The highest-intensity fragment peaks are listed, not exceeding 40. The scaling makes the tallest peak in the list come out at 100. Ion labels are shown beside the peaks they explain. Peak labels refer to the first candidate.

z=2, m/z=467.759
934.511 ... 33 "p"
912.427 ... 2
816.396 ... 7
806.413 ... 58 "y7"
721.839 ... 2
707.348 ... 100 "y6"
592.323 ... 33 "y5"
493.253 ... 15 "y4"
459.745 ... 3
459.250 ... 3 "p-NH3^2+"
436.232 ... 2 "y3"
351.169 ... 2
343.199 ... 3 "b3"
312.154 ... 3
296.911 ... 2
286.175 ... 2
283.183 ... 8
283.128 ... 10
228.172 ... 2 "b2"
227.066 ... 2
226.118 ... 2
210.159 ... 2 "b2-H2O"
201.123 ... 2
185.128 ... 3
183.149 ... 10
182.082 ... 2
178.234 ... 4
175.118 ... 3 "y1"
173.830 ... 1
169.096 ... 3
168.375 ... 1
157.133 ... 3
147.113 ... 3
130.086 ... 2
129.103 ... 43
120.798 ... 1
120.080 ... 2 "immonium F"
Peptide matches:
- KVDVGNFR (0.99)
Molecular formula: C41H67N13O12
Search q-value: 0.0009
Precursor neutral mass: 933.503 Da
Order taken from the database: N6-F7

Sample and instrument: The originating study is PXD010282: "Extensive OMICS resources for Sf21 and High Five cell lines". The study covers Spodoptera frugiperda and Trichoplusia ni. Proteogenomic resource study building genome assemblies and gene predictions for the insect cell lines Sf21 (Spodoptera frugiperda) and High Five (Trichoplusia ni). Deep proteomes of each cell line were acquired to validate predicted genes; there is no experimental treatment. Sample conditions: strain: High Five; material: cells; extract: tryptic peptides, high pH reversed-phase prefractionated; method: MaxQuant Andromeda peak list, HCD FTMS. The sample was digested using trypsin. The software merged each recognised isotope cluster into one peak at charge 1.